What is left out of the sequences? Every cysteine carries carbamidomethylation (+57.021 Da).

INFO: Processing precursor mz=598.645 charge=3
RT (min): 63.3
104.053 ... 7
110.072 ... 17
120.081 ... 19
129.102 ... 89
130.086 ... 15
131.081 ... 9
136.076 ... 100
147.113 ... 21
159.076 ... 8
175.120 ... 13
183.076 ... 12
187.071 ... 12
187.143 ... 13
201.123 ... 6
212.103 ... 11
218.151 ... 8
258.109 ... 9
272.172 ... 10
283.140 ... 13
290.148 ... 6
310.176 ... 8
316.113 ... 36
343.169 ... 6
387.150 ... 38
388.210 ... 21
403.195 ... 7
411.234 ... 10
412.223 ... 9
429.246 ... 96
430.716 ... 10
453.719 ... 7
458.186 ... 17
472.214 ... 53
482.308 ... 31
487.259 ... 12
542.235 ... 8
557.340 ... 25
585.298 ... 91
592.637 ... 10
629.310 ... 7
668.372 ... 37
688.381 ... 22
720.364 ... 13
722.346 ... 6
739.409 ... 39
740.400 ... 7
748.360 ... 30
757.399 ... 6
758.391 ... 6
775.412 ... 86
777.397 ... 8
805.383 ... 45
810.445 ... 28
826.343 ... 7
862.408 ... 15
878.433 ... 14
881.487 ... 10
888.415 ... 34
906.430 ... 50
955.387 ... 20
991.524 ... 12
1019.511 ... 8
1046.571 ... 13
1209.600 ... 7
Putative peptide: RGEEIYGTISMKPNAK - 99%
Mods: none
Calculated monoisotopic mass: 1792.9142 Da
Share of listed intensity explained: 71%
Cleavages seen: 12 of 15
Source protein: Protein arginine N-methyltransferase 8 (Prmt8, Q6PAK3)
Precursor neutral mass: 1792.913 Da
Matched peaks: immonium M 104.053; y_1-H2O 129.102; y_1-NH3 130.086; int. GT-CO 131.081; immonium Y 136.076; y_1 147.113; int. GT 159.076; int. GE 187.071; y_2-NH3 201.123; int. PN 212.103; y_2 218.151; int. PNA 283.140; int. GEE 316.113; b_3 343.169; y_7²⁺ 388.210; b_7²⁺ 403.195; y_4-H2O 411.234; y_4-NH3 412.223; y_4 429.246; b_8²⁺ 453.719; b_4 472.214; y_5 557.340; b_5 585.298; precursor-H2O³⁺ 592.637; y_6 688.381; a_6 720.364; b_6 748.360; y_7-H2O 757.399; y_7-NH3 758.391; y_7 775.412; b_7 805.383; a_8 878.433; b_8-H2O 888.415; b_8 906.430; a_9 991.524; b_9 1019.511; y_10 1046.571

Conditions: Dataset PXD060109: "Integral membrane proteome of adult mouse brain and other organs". Taxonomy: Mus musculus. Sample conditions: genotype: wild type; material: forebrain; extract: integral membrane fraction (carbonate-extracted); time: adult. The protease here was trypsin.